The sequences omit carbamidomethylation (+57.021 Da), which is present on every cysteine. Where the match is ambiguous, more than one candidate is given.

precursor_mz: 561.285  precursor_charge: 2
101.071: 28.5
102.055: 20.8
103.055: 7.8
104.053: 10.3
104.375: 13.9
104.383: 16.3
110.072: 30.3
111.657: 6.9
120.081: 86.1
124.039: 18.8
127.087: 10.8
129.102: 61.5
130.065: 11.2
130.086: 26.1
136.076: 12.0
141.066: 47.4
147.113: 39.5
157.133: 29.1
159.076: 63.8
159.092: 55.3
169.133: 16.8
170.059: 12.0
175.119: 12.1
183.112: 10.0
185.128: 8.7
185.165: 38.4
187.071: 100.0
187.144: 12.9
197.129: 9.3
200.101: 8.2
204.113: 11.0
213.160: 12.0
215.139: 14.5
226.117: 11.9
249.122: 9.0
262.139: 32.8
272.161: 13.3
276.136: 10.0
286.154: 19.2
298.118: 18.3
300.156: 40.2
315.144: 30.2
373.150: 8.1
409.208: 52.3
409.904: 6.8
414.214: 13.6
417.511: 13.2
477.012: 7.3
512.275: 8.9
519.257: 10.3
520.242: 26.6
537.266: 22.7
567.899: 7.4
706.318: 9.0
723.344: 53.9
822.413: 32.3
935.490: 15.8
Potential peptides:
  GEIVWQFDK (99%)
Modified residues: none
Theoretical neutral mass: 1120.5553 Da
Share of listed intensity explained: 68%
Bond coverage: 7 of 8
Precursor neutral mass: 1120.555 Da
Order taken from the database: G1-E2
Peak identities: [(101.071, "immonium Q"), (102.055, "immonium E"), (120.081, "immonium F"), (129.102, "y1-H2O"), (130.086, "y1-NH3"), (147.113, "y1"), (159.076, "a2"), (159.092, "immonium W"), (185.165, "int(IV-CO)"), (187.071, "b2"), (213.160, "int(IV)"), (262.139, "y2"), (272.161, "a3"), (276.136, "int(QF)"), (286.154, "int(VW)"), (300.156, "b3"), (315.144, "int(WQ)"), (409.208, "y3"), (414.214, "int(VWQ)"), (519.257, "y4-H2O"), (520.242, "y4-NH3"), (537.266, "y4"), (706.318, "y5-NH3"), (723.344, "y5"), (822.413, "y6"), (935.490, "y7")]

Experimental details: Sample species: Bordetella bronchiseptica. The sample: material: cells; medium: Stainer-Scholte medium. enzyme=trypsin. The experiment used Q Exactive as its mass spectrometer.